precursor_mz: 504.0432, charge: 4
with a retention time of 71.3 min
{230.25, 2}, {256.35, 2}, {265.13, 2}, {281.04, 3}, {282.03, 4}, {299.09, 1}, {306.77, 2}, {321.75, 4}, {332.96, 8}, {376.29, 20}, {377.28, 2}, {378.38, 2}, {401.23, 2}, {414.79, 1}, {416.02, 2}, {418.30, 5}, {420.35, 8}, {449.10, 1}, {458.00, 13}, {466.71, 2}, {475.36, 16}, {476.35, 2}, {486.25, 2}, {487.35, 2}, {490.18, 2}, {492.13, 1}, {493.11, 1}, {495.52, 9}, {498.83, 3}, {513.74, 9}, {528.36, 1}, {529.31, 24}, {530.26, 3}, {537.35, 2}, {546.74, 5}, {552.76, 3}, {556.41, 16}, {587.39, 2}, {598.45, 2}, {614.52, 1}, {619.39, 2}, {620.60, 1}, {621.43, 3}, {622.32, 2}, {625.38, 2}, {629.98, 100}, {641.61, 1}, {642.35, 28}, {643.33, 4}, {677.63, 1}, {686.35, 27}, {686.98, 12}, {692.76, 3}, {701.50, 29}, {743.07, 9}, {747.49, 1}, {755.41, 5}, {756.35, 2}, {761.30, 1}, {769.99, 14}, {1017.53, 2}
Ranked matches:
1) (tmt)-NGQLLFDRPMHVK(tmt) | very high
Elemental formula: C85[13C]8H151N23[15N]2O22S | Intensity explained: 75% | Observed mass: 2012.144 Da | Order not shown by the fragments: N1-Q3, P9-M10
Ions assigned: 376.29 y1, 475.36 y2, 306.77 y3++, 498.83 y6++, 556.41 y7++, 629.98 y8++, 686.35 y9++, 458.00 y9+++, 743.07 y10++, 529.31 b3, 642.35 b4, 755.41 b5, 1017.53 b7, 587.39 b8++, 701.50 b10++, 769.99 b11++, 513.74 b11+++, 377.28 y1 isotope, 476.35 y2 isotope, 530.26 b3 isotope, 643.33 b4 isotope, 756.35 b5 isotope

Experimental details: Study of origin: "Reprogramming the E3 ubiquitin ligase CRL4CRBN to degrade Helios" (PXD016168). Organism(s): Homo sapiens. The digestion used trypsin. Instrument: Orbitrap Fusion Lumos (fragmentation by CID). Fragments were measured at unit resolution, so match them within 0.5 m/z.